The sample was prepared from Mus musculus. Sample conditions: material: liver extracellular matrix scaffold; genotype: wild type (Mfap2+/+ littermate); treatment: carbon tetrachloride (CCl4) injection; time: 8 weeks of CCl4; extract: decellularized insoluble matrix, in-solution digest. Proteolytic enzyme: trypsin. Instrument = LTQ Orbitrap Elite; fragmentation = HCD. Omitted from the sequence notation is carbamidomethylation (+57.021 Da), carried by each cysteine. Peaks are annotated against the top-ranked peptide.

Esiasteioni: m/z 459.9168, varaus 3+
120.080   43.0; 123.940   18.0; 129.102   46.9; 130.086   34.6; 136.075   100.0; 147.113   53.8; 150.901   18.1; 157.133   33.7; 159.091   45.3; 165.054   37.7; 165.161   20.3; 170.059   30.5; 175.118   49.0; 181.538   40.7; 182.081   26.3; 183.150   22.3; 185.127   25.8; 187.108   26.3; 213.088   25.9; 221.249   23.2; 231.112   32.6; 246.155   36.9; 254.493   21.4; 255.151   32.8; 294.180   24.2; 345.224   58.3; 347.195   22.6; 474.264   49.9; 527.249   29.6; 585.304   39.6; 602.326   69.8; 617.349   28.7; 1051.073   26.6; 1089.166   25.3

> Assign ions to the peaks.
175.118: y_1+ +R, 246.155: y_2+ +A, 345.224: y_3+ +V, 474.264: y_4+ +E, 602.326: y_5+ +Q, 185.127: b_2+ +IA, 585.304: y_5-NH3+, 157.133: a_2+, 136.075: imm(Y)

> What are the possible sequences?
IASVEYLQEVAR - 0.99

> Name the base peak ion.
Identity of m/z 136.075: imm(Y) - the immonium ion of tyrosine.